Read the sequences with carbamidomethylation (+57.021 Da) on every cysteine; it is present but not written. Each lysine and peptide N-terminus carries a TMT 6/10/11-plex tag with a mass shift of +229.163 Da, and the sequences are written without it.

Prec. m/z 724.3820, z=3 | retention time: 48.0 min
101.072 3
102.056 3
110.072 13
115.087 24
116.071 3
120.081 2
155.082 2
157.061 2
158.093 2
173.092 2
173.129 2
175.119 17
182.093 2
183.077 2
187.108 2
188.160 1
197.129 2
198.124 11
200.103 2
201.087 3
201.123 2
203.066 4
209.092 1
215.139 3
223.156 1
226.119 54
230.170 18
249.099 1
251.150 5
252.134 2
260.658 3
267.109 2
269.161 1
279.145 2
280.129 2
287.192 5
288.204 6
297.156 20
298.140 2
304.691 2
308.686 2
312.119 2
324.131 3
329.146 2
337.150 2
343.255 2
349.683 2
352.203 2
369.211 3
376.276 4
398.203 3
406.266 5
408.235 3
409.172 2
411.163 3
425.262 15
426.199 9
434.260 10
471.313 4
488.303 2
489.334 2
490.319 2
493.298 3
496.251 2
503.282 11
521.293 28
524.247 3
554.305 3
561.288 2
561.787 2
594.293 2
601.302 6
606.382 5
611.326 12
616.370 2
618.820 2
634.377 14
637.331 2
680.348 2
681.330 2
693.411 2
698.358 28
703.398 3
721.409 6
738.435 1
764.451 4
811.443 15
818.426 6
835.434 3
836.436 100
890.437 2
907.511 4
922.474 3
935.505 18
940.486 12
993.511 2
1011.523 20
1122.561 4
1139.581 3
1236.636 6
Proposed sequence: GFSLSDVPQAEISGEHLR, 99%
Formula: C92[13C]4H152N25[15N]O31 | Calculated monoisotopic mass: 2170.1221 Da | Mass error: +0.9 ppm | Intensity explained: 83% | Bonds covered: 17 of 17 | From protein: Glypican-1 (Gpc1, Q9QZF2) | Protein positions: 43-60 | Organism: Mus musculus | Measured neutral mass: 2170.124 Da | Stretches of unproven order: none
Fragment ions:
101.072: imm. Q
102.056: imm. E
110.072: imm. H
120.081: imm. F
158.093: y1-NH3
173.092: internal AE-CO
173.129: internal SL-CO
175.119: y1
183.077: internal AE-H2O
197.129: internal VP
198.124: internal PQ-CO
200.103: internal QA
201.087: internal AE
201.123: internal SL
203.066: internal SD
223.156: internal HL-CO
226.119: internal PQ
230.170: intact tag
249.099: internal EH-H2O
251.150: internal HL
267.109: internal EH
287.192: b1
288.204: y2
297.156: internal PQA
324.131: internal GEH
329.146: internal QAE
349.683: y6 2+
406.266: a2
408.235: y3-NH3
411.163: internal SGEH
425.262: y3
426.199: internal PQAE
434.260: b2
493.298: a3
503.282: b3-H2O
521.293: b3
554.305: y4
561.288: y10-H2O 2+
561.787: y10-H2O 2+ 13C
606.382: a4
611.326: y5
616.370: b4-H2O
618.820: y11 2+
634.377: b4
680.348: y6-H2O
681.330: y6-NH3
693.411: a5
698.358: y6
703.398: b5-H2O
721.409: b5
811.443: y7
818.426: b6-H2O
836.436: b6
907.511: a7
922.474: y8-H2O
935.505: b7
940.486: y8
993.511: y9-H2O
1011.523: y9
1122.561: y10-NH3
1139.581: y10
1236.636: y11

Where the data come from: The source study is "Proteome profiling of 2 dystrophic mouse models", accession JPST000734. The sample is from Mus musculus. The proteins had been digested by trypsin. The fragmentation method was HCD, and the measurements were made on Q Exactive.